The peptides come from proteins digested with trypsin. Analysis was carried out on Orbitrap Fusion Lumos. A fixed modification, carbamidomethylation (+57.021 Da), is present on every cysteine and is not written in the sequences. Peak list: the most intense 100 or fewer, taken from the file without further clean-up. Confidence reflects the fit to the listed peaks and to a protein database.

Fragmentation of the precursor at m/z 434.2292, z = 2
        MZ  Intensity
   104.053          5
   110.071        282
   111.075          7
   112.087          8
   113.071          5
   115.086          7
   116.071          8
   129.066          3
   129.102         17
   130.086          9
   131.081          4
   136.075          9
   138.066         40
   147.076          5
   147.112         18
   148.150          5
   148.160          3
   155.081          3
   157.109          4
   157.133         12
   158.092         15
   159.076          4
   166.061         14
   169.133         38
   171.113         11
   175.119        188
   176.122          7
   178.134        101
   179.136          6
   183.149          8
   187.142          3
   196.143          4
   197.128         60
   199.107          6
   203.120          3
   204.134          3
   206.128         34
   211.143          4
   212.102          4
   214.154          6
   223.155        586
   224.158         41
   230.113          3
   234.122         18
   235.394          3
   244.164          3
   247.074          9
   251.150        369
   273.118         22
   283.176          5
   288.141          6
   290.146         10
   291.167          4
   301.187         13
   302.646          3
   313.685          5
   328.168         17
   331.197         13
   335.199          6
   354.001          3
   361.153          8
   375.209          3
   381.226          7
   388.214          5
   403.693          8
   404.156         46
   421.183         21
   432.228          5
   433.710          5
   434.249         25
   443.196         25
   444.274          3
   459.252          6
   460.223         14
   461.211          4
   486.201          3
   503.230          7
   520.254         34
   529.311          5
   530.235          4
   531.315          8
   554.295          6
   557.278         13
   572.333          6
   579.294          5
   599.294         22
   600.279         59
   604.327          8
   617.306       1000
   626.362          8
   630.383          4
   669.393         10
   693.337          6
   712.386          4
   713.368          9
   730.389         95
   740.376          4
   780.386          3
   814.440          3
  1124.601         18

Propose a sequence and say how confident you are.
HLPVMDR
Estimated probability: 99%
Next best: -

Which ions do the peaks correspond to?
  104.053 immonium M
  110.071 immonium H
  111.075 immonium H M+1
  112.087 immonium R-NH3
  157.109 y1-H2O
  158.092 y1-NH3
  169.133 internal PV-CO
  175.119 y1
  176.122 y1 M+1
  183.149 internal LP-CO
  197.128 internal PV
  211.143 internal LP
  223.155 a2
  224.158 a2 M+1
  247.074 internal MD
  251.150 b2
  273.118 y2-NH3
  290.146 y2
  328.168 internal PVM
  404.156 y3-NH3
  421.183 y3
  443.196 internal PVMD
  503.230 y4-NH3
  520.254 y4
  599.294 y5-H2O
  600.279 y5-NH3
  617.306 y5
  693.337 b6
  712.386 y6-H2O
  713.368 y6-NH3
  730.389 y6

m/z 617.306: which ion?
You are looking at y5 at m/z 617.306, which corresponds to the last 5 residues (PVMDR), charge 1+.